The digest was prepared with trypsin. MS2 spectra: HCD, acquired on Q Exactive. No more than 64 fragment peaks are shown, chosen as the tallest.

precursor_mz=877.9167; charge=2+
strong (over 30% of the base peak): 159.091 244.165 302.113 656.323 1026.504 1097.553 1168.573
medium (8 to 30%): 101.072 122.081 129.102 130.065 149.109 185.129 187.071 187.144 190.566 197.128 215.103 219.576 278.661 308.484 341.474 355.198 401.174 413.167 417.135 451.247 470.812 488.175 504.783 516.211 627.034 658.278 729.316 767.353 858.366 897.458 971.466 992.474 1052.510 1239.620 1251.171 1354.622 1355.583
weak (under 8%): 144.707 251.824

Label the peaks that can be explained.
y2 +PK	244.165
y6	656.323
y8 +IQ	897.458
y9 +E	1026.504
y10 +A	1097.553
y11 +A	1168.573
y12 +A	1239.620
y13 +D	1354.622
b2 +VD	215.103
b4 +WD	516.211
b6 +AA	658.278
b7 +A	729.316
b8 +E	858.366
b9 +I	971.466
y1-H2O	129.102
y3-H2O	355.198
y7-NH3	767.353
internal DA	187.071
internal DW	302.113
internal PGEE	413.167
internal DWDA	488.175
imm(Q)	101.072
imm(W)	159.091

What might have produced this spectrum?
VDWDAAAEIQPGEEPK (firm, 99%)

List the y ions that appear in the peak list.
y2, y6, y8, y9, y10, y11, y12 and y13.

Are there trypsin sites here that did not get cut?
Zero.